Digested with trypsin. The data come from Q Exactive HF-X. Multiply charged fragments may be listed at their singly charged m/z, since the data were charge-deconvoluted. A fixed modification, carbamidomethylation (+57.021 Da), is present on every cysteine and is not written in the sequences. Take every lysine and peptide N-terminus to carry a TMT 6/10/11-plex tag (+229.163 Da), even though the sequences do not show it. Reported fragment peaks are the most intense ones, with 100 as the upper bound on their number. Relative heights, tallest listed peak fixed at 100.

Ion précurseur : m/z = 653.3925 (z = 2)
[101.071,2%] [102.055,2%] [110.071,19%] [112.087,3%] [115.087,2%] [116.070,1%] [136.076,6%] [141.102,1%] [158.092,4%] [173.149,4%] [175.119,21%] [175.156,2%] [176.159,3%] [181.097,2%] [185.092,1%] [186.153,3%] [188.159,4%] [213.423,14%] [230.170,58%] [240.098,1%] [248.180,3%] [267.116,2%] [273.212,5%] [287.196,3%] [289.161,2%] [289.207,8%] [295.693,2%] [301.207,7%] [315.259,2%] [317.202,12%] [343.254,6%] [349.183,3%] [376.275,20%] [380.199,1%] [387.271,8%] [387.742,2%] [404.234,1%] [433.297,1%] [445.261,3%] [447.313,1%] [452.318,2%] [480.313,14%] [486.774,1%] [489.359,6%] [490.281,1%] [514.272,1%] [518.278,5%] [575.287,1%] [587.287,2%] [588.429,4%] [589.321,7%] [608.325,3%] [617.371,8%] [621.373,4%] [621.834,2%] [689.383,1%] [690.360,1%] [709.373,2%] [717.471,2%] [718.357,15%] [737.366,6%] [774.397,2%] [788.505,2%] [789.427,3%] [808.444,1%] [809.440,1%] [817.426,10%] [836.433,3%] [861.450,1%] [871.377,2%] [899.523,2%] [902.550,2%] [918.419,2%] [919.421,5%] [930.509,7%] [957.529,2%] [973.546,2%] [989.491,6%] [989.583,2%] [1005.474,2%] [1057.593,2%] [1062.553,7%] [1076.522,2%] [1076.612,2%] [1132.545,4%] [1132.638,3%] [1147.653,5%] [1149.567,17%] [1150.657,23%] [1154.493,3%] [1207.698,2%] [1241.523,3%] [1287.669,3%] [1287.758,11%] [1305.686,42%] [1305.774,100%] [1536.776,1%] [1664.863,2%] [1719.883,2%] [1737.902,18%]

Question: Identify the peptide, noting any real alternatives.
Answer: SSNAEVIK
Conf.: confident

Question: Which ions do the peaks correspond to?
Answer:
| m/z | ion |
|---|---|
| 102.055 | imm(E) |
| 230.170 | tag ion |
| 289.207 | a1 |
| 317.202 | b1 |
| 376.275 | y1 |
| 404.234 | b2 |
| 489.359 | y2 |
| 490.281 | a3 |
| 518.278 | b3 |
| 588.429 | y3 |
| 690.360 | a5 |
| 717.471 | y4 |
| 718.357 | b5 |
| 788.505 | y5 |
| 789.427 | a6 |
| 817.426 | b6 |
| 902.550 | y6 |
| 930.509 | b7 |
| 989.583 | y7 |
| 1305.774 | precursor |

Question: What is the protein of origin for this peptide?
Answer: Leucine-rich repeat protein SHOC-2 (SHOC2, Q9UQ13), residues 85 to 92.